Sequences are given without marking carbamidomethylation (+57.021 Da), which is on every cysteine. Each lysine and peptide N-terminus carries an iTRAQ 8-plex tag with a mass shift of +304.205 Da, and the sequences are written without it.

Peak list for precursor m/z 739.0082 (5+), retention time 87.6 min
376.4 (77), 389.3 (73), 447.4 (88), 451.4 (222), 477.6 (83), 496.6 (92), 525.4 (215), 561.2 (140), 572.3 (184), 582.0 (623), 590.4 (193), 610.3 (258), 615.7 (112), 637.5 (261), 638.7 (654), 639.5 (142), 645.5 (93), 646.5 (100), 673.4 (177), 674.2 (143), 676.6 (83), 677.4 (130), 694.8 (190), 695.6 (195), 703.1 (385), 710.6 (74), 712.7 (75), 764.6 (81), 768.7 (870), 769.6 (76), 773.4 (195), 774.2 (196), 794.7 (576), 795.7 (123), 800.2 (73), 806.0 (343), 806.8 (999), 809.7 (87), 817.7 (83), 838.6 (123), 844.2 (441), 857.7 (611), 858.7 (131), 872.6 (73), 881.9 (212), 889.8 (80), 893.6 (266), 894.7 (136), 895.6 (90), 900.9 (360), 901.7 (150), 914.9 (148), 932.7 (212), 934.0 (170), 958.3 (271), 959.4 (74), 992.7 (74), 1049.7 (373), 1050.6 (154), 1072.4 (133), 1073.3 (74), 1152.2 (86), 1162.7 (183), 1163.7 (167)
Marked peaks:
  451.4 y1
  857.7 y10++
  914.9 y11++
  958.3 y12++
  1152.2 y15++
  768.7 y15+++
  844.2 y17+++
  900.9 y19+++
  376.4 b1
  590.4 b3
  677.4 b4
  764.6 b5
  893.6 b6
  992.7 b7
  1049.7 b8
  1162.7 b9
  582.0 b9++
  932.7 b15++
  572.3 b3-H2O
  1072.4 y14++ or y24+++
  894.7 b6 13C
  1050.6 b8 13C
  1163.7 b9 13C
Call: ATLSSEVGIIICDISNPASLDEM(+15.99)AKK
Reliability: confident, 99%
Calculated monoisotopic mass: 3689.9988 Da; Error: +1.6 ppm; Matched intensity: 44%; Backbone bonds with an ion: 13 of 25; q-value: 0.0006; Source protein: Saccharopine dehydrogenase-like oxidoreductase (Sccpdh, Q6AY30); Position in protein: 66-91

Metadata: Sample species: Rattus rattus. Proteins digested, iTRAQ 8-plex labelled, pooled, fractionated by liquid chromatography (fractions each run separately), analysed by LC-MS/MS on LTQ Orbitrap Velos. Conditions of this sample: material: INS-1E insulinoma cells; strain: INS-1E. Digestion protease: trypsin. MS instrument: LTQ Orbitrap Velos | fragmentation: CID. Fragments were measured at unit resolution, so match them within 0.5 m/z.